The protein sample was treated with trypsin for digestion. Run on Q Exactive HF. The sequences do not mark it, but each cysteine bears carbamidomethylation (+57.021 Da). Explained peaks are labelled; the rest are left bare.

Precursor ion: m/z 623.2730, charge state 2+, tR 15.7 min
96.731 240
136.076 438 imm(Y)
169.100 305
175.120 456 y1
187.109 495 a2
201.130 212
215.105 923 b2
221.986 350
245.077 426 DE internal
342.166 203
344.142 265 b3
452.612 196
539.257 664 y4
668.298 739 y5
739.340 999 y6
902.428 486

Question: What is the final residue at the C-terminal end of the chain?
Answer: Arginine [R].

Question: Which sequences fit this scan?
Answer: VDEYAESYNR [firm, 99%]

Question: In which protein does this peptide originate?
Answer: Type I restriction-modification system, S subunit (hsdS, A0A0H2ZM63, Streptococcus pneumoniae), residues 253 to 262; number of other genes with the same peptide: 1.

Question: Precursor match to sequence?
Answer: The calculated value is m/z 623.2727, and the resulting error is +0.4 ppm.

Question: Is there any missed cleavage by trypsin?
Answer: Count: 0.

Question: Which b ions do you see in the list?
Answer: b2 and b3.